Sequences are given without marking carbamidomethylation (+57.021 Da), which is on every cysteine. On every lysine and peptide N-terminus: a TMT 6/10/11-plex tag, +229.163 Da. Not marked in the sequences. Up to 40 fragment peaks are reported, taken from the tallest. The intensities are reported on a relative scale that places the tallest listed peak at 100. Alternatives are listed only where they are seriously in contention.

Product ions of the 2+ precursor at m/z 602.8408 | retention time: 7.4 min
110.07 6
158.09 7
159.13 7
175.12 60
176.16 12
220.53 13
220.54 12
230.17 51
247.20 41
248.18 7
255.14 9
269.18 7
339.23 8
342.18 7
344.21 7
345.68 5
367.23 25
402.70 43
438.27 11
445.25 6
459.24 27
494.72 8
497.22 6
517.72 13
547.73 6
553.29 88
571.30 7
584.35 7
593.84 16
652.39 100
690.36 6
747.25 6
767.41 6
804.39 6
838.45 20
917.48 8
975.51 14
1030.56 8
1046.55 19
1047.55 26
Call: HADHNLIR (prob. 0.99)
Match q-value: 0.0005
Organism: Oceanidesulfovibrio marinus
Stretches of unproven order: none
Explained peaks:
175.12,y1
652.39,y5
767.41,y6
838.45,y7
367.23,b1
438.27,b2
553.29,b3
690.36,b4
345.68,b4++
804.39,b5
402.70,b5++
917.48,b6
459.24,b6++
1030.56,b7
158.09,y1-NH3
339.23,a1
593.84,parent-H2O++
110.07,imm(H)
230.17,cleaved tag

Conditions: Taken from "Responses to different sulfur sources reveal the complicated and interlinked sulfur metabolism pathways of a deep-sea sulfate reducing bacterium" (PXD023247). Sample from Oceanidesulfovibrio marinus. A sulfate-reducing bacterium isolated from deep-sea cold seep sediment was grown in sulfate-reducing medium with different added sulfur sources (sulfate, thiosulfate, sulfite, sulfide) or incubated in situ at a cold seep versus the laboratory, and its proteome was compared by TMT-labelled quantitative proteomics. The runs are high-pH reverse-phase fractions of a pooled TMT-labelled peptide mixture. Sample details: run type: fraction series; strain: CS1; material: cells. The protease used was trypsin. Fragmentation: HCD; instrument: Q Exactive Plus.